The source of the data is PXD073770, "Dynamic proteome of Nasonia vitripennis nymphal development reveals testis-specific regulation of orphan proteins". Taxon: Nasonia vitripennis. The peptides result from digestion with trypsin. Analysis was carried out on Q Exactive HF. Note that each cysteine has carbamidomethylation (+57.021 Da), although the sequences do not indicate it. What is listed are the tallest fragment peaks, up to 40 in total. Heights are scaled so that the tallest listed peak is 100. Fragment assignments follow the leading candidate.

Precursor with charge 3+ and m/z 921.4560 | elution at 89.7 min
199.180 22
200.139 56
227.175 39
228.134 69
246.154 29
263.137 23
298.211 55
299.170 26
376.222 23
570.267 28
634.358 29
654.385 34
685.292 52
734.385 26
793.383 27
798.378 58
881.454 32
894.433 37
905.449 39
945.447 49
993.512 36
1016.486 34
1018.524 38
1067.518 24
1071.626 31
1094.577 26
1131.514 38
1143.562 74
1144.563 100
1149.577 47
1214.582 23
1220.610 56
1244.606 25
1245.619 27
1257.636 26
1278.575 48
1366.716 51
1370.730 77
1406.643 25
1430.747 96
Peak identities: 199.180 a2; 227.175 b2; 298.211 b3; 570.267 y4; 685.292 y5; 734.385 y6-CH4SO; 798.378 y6; 881.454 y7-CH4SO; 945.447 y7; 1016.486 y8; 1067.518 y9-CH4SO; 1094.577 b11; 1131.514 y9; 1214.582 y10-CH4SO; 1257.636 b12; 1278.575 y10; 1406.643 y11
Proposed peptides:
* ILAIVDPNNSGYVQFDAFLDFM(ox)TR (prob. 99%)
PTMs: oxidation on M22
Elemental formula: C126H188N30O38S
Monoisotopic mass: 2761.3422 Da
Intensity explained: 37%
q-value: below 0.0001